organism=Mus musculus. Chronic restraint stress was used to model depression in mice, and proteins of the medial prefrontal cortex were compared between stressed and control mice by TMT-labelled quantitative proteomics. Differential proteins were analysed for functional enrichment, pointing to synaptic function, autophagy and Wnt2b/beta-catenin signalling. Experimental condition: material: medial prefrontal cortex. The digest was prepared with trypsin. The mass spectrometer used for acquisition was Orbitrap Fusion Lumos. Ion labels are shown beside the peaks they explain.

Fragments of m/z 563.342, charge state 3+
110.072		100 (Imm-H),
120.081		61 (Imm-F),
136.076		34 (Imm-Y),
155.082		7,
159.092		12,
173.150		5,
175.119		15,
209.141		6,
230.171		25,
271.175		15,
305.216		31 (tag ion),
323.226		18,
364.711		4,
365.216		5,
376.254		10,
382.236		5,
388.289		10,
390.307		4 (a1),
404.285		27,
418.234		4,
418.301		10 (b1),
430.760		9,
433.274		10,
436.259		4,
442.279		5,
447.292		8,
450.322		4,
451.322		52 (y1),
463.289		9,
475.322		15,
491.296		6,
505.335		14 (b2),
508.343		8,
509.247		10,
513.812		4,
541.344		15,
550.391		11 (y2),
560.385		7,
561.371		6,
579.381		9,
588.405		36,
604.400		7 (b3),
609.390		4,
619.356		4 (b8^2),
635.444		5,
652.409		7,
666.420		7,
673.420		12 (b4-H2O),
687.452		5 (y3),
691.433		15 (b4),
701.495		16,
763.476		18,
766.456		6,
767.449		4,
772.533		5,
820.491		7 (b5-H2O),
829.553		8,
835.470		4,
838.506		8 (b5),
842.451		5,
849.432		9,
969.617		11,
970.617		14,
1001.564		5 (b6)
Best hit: [TMTpro]-ISVSFYHVK[TMTpro]
Confidence: very high
PTMs: a TMTpro tag on the N-terminus and a TMTpro tag on K9 | Chemical formula: C68[13C]14H128N14[15N]4O19 | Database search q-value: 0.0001 | Source protein: Eukaryotic translation initiation factor 3 subunit B (Eif3b, Q8JZQ9) | Residues: 576-584 | Residues the ladder does not order: none